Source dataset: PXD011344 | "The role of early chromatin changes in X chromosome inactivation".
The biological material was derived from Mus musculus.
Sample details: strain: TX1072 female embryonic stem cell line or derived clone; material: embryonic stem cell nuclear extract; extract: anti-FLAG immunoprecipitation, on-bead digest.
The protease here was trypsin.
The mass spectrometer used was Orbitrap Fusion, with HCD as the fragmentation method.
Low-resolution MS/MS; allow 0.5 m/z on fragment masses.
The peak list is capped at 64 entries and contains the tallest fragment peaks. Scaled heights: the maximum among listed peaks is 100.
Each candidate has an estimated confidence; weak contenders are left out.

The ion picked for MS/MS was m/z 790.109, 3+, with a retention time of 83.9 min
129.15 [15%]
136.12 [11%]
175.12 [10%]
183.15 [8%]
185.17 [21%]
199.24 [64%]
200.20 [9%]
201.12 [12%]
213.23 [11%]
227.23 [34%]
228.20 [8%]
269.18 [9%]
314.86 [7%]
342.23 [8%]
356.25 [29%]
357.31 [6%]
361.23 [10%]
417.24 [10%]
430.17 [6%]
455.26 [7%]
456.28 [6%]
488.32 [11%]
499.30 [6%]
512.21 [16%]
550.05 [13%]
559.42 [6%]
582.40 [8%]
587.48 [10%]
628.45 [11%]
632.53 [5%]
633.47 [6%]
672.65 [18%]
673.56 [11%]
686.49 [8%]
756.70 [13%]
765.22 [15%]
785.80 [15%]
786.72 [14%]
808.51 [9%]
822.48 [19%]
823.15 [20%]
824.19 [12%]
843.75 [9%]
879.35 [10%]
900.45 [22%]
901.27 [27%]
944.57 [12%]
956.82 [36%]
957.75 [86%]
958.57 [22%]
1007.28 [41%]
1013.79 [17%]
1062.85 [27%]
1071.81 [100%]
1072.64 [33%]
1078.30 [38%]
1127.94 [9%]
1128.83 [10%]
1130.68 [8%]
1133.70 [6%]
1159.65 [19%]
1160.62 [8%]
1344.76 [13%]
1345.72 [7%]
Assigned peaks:
175.12 → y1
199.24 → a2
201.12 → y3++
227.23 → b2
356.25 → b3
357.31 → b3 isotope
430.17 → y11+++
455.26 → b4
488.32 → y4
587.48 → y5
686.49 → y6
765.22 → y14++
822.48 → y15++ or b8-H2O
900.45 → y17++
944.57 → y8
957.75 → y18++
1007.28 → y19++
1071.81 → y20++
1159.65 → y10
1160.62 → y10 isotope
1344.76 → y12
1345.72 → y12 isotope
Rank 1: LIEVNGVDLAGKSQEEVVSLLR, probability 99%
PTMs: none
Molecular formula: C103H178N28O35
Calculated monoisotopic mass: 2367.3009 Da
Intensity explained: 49%
Taxon: Mus musculus
Neutral mass: 2367.305 Da
Residues whose order the peaks leave open: G6-D8, L9-A10, S13-Q14